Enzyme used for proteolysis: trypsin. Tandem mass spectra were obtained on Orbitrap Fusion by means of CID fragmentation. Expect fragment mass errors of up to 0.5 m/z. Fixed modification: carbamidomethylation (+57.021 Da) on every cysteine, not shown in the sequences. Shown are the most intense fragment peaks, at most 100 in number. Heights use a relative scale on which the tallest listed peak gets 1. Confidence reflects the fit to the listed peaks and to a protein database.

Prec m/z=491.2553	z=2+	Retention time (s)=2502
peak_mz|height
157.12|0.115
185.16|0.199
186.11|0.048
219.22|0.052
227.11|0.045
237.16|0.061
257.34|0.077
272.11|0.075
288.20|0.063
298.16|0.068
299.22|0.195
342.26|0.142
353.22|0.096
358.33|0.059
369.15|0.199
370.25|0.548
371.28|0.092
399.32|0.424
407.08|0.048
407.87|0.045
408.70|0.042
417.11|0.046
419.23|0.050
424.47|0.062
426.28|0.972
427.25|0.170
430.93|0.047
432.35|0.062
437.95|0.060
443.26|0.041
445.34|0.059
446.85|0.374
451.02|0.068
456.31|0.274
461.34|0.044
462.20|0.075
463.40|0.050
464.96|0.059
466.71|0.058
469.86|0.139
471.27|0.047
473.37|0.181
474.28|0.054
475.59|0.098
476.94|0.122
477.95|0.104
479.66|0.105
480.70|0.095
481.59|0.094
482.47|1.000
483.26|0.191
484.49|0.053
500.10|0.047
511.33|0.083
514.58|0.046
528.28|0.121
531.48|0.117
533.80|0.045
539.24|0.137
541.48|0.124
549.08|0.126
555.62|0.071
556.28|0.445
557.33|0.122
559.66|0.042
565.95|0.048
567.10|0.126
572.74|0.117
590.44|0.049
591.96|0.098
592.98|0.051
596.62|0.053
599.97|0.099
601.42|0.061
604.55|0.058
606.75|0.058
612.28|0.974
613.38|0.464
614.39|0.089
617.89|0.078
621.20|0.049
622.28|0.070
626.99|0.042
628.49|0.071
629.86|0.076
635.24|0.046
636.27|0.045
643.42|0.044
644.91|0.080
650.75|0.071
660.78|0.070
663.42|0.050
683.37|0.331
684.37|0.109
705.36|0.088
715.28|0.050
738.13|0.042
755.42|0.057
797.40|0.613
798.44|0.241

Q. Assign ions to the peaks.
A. p-H2O^2 482.47, y6 612.28, y5 426.28, y8 797.40, b4 370.25, b5 556.28, y8^2 399.32, b9^2 446.85, y7 683.37, y8 M+1 798.44, y4 369.15, b2 185.16, b3 299.22, y5 M+1 427.25, a4 or y7^2 342.26, b5-NH3 539.24, b5 M+1 557.33, a5 528.28, a2 157.12, b4-NH3 353.22, b4 M+1 371.28, y3 298.16, b8 755.42, y2 227.11

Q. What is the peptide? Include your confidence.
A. ALNAWGAAHA, near certain

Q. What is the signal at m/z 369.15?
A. The peak at m/z 369.15 is assigned to y4, which represents the last 4 residues (AAHA), charge 1+.

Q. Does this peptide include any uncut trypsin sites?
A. No.